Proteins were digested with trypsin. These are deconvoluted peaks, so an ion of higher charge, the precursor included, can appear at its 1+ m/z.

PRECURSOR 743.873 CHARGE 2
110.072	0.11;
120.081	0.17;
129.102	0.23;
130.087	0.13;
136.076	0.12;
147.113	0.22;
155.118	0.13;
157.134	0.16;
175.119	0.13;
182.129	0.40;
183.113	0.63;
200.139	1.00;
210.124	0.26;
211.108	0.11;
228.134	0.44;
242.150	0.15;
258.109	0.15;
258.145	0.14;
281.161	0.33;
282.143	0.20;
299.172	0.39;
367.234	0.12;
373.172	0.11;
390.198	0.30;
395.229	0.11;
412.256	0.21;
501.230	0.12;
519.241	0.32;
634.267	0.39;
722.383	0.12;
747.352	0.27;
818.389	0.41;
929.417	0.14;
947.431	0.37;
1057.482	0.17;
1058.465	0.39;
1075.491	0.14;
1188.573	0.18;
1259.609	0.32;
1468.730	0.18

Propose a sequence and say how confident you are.
QVALQEALDENEK
Confidence: 99%

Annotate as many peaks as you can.
147.113: y1, 390.198: y3, 519.241: y4, 634.267: y5, 747.352: y6, 818.389: y7, 947.431: y8, 1075.491: y9, 1188.573: y10, 1259.609: y11, 228.134: b2, 299.172: b3, 412.256: b4, 129.102: y1-H2O, 130.087: y1-NH3, 258.145: y2-H2O, 373.172: y3-NH3, 501.230: y4-H2O, 929.417: y8-H2O, 1057.482: y9-H2O, 1058.465: y9-NH3, 210.124: b2-H2O, 211.108: b2-NH3, 281.161: b3-H2O, 282.143: b3-NH3, 395.229: b4-NH3, 722.383: b7-H2O, 200.139: a2, 242.150: internal LQ, 258.109: internal QE

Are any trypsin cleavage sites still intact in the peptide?
Missed sites: 0.

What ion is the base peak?
The peak at m/z 200.139 comes from a2, that is, the first 2 residues (QV), charge 1+, minus CO.